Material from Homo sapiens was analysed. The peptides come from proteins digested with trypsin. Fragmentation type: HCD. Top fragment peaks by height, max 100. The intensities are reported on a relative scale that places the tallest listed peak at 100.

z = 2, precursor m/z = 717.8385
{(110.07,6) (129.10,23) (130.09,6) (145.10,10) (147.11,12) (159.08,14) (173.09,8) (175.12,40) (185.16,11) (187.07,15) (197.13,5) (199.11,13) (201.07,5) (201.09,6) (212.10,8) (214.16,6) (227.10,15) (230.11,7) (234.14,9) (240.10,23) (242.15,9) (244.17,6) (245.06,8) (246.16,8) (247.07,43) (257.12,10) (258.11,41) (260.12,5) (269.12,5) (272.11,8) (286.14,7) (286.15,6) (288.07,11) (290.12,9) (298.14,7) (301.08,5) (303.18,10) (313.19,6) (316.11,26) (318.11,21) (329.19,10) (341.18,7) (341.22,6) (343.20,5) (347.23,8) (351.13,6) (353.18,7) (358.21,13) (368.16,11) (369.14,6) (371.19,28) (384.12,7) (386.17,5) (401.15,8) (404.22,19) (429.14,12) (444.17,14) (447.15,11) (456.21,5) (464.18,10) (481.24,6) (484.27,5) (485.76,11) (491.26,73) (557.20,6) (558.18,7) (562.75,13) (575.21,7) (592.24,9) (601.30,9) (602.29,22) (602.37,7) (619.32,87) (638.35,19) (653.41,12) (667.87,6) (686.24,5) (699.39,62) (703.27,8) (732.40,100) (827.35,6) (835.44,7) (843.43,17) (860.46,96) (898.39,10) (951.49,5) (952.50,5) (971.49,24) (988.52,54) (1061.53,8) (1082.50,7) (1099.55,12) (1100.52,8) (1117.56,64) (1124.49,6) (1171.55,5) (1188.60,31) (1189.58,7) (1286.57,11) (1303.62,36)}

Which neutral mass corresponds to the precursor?
The value is 1433.662 Da, the product of (m/z − 1.00728) and 2.

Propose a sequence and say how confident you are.
MN[Deamidated]AEQQLQSTQR (0.99)

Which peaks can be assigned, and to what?
int N[Deamidated]A-CO at 159.08, int AE-CO at 173.09, y1 at 175.12, int N[Deamidated]A at 187.07, int AE at 201.09, int TQ-H2O at 212.10, int QL-CO at 214.16, int TQ at 230.11, int EQ-H2O at 240.10, int QL at 242.15, b2 at 247.07, int QQ at 257.12, int EQ at 258.11, y2-NH3 at 286.15, a3 at 290.12, b3-NH3 at 301.08, y2 at 303.18, int N[Deamidated]AE at 316.11, b3 at 318.11, int EQQ-H2O at 368.16, int EQQ at 386.17, y3 at 404.22, b4-H2O at 429.14, int N[Deamidated]AEQ at 444.17, b4 at 447.15, y8-H2O++ at 485.76, y4 at 491.26, b5-H2O at 557.20, b5-NH3 at 558.18, b5 at 575.21, y5-H2O at 601.30, y5-NH3 at 602.29, y5 at 619.32, b6-NH3 at 686.24, b6 at 703.27, y6 at 732.40, y7-NH3 at 843.43, y7 at 860.46, y8-NH3 at 971.49, y8 at 988.52, y9-H2O at 1099.55, y9 at 1117.56, y10 at 1188.60, y11 at 1303.62

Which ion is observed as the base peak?
The peak at m/z 732.40 is the ion y6, which here means the last 6 residues (LQSTQR), charge 1+.

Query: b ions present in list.
b2, b3, b4, b5 and b6.

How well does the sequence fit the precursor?
m/z (calc) = 717.8357; error = +3.9 ppm.